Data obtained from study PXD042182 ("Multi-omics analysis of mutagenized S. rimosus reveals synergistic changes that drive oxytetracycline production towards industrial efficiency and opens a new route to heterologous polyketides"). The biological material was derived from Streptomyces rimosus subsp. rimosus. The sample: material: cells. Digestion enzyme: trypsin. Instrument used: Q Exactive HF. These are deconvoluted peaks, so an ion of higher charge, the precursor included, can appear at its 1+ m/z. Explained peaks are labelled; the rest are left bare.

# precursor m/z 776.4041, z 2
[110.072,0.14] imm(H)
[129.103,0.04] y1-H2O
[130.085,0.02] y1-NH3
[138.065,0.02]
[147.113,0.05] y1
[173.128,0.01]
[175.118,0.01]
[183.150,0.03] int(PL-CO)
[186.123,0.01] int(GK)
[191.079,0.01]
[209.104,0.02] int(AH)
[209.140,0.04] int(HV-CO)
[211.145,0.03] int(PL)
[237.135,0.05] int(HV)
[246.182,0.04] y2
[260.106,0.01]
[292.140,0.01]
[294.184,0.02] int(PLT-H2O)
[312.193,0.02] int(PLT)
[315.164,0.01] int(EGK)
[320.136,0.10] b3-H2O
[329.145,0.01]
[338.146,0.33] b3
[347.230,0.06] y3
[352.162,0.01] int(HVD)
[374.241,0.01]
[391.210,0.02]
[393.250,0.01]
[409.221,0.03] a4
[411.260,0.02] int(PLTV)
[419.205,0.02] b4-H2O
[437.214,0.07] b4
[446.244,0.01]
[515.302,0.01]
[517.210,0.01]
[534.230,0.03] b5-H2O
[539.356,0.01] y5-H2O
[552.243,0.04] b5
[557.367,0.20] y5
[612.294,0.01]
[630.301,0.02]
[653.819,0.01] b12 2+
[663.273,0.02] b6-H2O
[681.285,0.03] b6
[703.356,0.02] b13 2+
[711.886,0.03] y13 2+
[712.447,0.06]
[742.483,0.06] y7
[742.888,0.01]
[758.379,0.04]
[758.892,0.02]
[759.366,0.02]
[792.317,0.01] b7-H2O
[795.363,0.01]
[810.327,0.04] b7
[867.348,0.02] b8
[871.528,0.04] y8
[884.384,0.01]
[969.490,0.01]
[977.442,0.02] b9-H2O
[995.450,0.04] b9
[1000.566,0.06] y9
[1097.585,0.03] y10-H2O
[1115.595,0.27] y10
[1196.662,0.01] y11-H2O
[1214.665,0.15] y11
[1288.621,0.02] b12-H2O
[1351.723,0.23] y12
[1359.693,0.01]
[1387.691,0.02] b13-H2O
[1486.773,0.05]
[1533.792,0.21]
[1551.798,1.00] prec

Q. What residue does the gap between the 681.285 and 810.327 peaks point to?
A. Gap: 129.042 | Match: glutamate (E) | Residue mass: 129.043

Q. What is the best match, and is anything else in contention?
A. EAHVDEEGKPLTVK
Certainty: very high